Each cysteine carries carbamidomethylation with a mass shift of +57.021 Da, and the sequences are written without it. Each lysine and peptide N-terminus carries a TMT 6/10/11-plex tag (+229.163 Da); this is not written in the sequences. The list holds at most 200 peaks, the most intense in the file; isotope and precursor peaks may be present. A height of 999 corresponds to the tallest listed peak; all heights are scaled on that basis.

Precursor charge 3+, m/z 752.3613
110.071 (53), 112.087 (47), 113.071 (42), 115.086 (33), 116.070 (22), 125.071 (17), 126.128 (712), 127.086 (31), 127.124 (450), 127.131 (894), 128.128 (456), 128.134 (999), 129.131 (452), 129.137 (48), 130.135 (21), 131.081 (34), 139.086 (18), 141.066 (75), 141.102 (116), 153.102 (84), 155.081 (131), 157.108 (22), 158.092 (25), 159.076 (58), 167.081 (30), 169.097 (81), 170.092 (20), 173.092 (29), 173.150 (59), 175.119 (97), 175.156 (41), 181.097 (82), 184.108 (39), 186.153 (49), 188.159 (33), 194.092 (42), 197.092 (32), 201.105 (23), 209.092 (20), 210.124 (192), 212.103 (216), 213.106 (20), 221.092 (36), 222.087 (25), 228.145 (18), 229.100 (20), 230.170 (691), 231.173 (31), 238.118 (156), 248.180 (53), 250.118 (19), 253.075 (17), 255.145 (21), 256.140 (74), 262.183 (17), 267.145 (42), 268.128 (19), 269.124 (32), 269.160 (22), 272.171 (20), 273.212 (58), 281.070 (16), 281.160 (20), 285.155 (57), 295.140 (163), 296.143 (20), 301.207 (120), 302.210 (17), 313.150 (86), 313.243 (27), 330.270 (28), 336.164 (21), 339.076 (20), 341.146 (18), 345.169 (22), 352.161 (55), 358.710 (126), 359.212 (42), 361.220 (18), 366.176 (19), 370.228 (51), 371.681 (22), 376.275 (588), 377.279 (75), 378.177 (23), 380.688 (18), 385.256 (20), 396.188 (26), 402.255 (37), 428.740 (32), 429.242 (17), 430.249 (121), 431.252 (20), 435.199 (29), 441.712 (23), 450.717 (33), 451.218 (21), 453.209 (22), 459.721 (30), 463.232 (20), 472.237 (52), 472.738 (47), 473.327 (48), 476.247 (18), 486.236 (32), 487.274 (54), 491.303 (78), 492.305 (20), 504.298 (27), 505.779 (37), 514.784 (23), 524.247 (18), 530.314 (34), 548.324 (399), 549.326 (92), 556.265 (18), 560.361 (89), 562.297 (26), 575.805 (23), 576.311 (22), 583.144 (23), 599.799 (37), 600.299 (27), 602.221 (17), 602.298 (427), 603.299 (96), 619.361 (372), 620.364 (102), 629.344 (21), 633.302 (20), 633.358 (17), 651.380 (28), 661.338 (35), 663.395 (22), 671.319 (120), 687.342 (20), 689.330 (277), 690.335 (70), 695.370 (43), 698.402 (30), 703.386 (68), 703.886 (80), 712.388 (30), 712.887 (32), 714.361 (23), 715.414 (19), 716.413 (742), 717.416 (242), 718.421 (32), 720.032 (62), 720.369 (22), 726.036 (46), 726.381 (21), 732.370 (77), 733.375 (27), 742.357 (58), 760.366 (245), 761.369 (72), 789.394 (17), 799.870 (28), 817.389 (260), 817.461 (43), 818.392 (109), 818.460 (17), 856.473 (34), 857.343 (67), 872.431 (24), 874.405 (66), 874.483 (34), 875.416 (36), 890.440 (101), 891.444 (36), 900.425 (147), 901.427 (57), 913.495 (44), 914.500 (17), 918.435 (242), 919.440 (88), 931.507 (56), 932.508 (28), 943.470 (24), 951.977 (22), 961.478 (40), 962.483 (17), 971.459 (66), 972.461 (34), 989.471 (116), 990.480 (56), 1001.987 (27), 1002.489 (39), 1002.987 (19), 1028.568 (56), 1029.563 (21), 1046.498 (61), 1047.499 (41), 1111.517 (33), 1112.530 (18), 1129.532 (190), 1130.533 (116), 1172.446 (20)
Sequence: AEGDSAGTAGT(ph)PGGTPAGDK
Certainty: high, 99%
Other possibilities: none
Modified residues: phosphorylation on T11; Chemical formula: C84[13C]8H150N23[15N]2O38P; Calculated monoisotopic mass: 2254.0520 Da; Precursor mass error: +4.4 ppm; Share of listed intensity explained: 75%; Cleavages seen: 19 of 19; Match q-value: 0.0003; From protein: SWI/SNF-related matrix-associated actin-dependent regulator of chromatin subfamily D member 2 (SMARCD2, Q92925); Protein positions: 207-226; Residues the ladder does not order: none
Fragment annotation: 126.13 reporter, 127.09 PG-CO internal, 127.12 reporter, 127.13 reporter, 128.13 reporter, 128.13 reporter, 129.13 reporter, 129.14 reporter, 130.14 reporter, 131.08 SA-CO internal, 141.07 SA-H2O internal, 141.10 PA-CO internal, 155.08 PG internal, 159.08 SA internal, 169.10 PA internal, 173.09 TA internal, 212.10 PGG internal, 213.11 PGG internal M+1, 230.17 intact tag, 231.17 intact tag M+1, 273.21 a_1+, 301.21 b_1+, 302.21 b_1+ M+1, 313.15 PGGT internal, 341.15 PAGD internal, 358.71 y_5++, 359.21 y_5++ M+1, 376.28 y_1+, 377.28 y_1+ M+1, 402.26 a_2+, 428.74 y_7-H2O++, 429.24 y_7-H2O++ M+1, 430.25 b_2+, 431.25 b_2+ M+1, 487.27 b_3+, 491.30 y_2+, 492.31 y_2+ M+1, 505.78 y_9-H2O++, 514.78 y_9++, 530.31 y_3-H2O+, 548.32 y_3+, 549.33 y_3+ M+1, 602.30 b_4+, 603.30 b_4+ M+1, 619.36 y_4+, 620.36 y_4+ M+1, 661.34 a_5+, 671.32 b_5-H2O+, 689.33 b_5+, 690.34 b_5+ M+1, 698.40 y_5-H2O+, 716.41 y_5+, 717.42 y_5+ M+1, 718.42 y_5+ M+2, 732.37 a_6+, 733.38 a_6+ M+1, 742.36 b_6-H2O+, 760.37 b_6+, 761.37 b_6+ M+1, 789.39 a_7+, 817.39 b_7+, 817.46 y_6+, 818.39 b_7+ M+1, 818.46 y_6+ M+1, 856.47 y_7-H2O+, 874.48 y_7+, 890.44 a_8+, 891.44 a_8+ M+1, 900.43 b_8-H2O+, 901.43 b_8-H2O+ M+1, 913.50 y_8-H2O+, 914.50 y_8-H2O+ M+1, 918.44 b_8+, 919.44 b_8+ M+1, 931.51 y_8+, 932.51 y_8+ M+1, 961.48 a_9+, 962.48 a_9+ M+1, 971.46 b_9-H2O+, 972.46 b_9-H2O+ M+1, 989.47 b_9+, 990.48 b_9+ M+1, 1046.50 b_10+, 1047.50 b_10+ M+1, 1129.53 b_11-H3PO4+, 1130.53 b_11-H3PO4+ M+1

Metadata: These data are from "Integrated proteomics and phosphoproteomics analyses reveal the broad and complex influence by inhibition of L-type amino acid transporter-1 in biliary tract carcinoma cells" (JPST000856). Organism(s): Homo sapiens. The sample: strain: KKU-055; material: biliary tract cancer cells; extract: IMAC phosphopeptide enrichment. The digestion used trypsin. The instrument used was Q Exactive.